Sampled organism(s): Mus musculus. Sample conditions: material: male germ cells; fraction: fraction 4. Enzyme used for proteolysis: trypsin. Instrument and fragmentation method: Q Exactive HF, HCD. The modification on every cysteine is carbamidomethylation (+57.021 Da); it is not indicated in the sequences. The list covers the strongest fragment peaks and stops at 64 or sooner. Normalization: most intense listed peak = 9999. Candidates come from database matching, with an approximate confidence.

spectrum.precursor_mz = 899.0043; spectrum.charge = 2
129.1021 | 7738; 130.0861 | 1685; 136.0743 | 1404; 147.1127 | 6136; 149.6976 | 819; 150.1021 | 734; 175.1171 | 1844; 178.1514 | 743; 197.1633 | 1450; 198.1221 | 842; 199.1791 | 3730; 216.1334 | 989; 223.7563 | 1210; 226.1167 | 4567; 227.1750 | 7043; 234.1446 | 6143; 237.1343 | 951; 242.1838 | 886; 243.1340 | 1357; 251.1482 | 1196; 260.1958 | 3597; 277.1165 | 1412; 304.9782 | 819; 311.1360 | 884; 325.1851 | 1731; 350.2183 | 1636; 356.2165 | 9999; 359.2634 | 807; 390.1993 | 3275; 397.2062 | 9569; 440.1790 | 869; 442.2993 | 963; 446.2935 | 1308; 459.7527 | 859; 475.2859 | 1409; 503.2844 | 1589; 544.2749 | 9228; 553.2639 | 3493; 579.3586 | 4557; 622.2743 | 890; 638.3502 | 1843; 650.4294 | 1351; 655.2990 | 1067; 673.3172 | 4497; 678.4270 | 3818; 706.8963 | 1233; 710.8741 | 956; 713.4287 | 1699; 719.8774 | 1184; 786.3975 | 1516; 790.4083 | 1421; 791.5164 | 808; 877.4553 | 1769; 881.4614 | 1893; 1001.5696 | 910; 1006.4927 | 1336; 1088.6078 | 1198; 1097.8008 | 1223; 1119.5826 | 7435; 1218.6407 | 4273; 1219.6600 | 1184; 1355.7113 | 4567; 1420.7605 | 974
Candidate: KTVLHVLESSQESVLK, probability 0.99
PTMs: none
Monoisotopic mass: 1796.0044 Da
Error: -5.7 ppm
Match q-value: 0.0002
From protein: HORMA domain-containing protein 1 (Hormad1, Q9D5T7)
Precursor neutral mass: 1795.994 Da
Residues whose order the peaks leave open: K1-L4, S9-E12
Ions assigned:
129.1021 y1-H2O
1119.5826 y10
147.1127 y1
1355.7113 y12
579.3586 b5
1218.6407 y11
678.4270 b6
260.1958 y2
877.4553 y8
130.0861 y1-NH3
350.2183 internal VLH
650.4294 a6
1006.4927 y9
446.2935 y4
719.8774 b13++
442.2993 b4
710.8741 b13-H2O++
242.1838 y2-H2O
791.5164 b7
359.2634 y3